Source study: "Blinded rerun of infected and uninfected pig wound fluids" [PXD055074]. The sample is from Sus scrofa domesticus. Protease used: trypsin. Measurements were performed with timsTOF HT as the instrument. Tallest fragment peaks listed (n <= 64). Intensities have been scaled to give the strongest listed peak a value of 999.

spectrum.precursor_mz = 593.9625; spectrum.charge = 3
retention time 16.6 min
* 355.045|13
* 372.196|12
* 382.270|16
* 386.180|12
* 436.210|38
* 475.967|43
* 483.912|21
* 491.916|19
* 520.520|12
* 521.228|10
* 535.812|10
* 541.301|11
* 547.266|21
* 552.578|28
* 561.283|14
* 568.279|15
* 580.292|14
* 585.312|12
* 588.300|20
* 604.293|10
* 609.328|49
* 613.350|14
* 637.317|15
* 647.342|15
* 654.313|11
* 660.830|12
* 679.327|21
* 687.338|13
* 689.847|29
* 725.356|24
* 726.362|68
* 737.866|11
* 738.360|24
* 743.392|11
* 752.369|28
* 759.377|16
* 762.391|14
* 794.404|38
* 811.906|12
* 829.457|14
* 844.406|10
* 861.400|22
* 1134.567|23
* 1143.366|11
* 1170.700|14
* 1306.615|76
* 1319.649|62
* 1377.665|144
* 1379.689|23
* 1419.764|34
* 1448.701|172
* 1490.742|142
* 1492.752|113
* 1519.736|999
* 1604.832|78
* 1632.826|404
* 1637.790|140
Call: AAWGKVGGQAGAHGAEALE
Match confidence: very weak, 35%
Annotated peaks:
ion	m/z
b17	1519.74
b18	1632.83
b16	1448.70
y15-NH3	1377.67
y17	1637.79
a18	1604.83
y16^2+	726.36
b15	1319.65
b6	613.35
b4	386.18